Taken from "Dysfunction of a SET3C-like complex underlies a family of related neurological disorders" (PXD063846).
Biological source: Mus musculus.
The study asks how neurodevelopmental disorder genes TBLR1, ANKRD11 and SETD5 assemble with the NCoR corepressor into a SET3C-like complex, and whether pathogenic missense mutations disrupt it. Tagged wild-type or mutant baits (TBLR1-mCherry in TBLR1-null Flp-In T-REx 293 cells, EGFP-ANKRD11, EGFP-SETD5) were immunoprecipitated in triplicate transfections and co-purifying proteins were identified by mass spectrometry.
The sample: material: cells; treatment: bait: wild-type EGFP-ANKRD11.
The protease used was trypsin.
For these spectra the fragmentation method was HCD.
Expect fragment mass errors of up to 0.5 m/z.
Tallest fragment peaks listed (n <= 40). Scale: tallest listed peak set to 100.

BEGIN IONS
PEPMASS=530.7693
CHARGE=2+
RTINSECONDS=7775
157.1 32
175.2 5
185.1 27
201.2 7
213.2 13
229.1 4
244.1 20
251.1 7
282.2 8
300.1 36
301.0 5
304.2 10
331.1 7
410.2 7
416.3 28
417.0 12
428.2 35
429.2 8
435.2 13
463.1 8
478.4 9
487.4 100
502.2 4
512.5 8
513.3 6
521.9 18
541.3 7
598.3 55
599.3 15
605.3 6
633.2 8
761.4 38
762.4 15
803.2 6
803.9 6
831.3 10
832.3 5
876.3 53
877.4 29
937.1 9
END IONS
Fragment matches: 157.1 = a2, 185.1 = b2, 244.1 = y2, 282.2 = b3-18, 300.1 = b3, 331.1 = y3, 410.2 = y4-18, 428.2 = y4, 429.2 = y4 M+1, 435.2 = a4, 463.1 = b4, 478.4 = y9-18^2, 487.4 = y9^2, 502.2 = b5-18, 521.9 = p-18^2, 541.3 = y5, 598.3 = y6, 599.3 = y6 M+1, 605.3 = a6, 633.2 = b6, 761.4 = y7, 762.4 = y7 M+1, 876.3 = y8, 877.4 = y8 M+1
Peptide: SPDYGIPSPK
Assignment confidence: 50%
Close rivals: SPDYGLPSPK (prob. 50%)
Observed mass: 1059.524 Da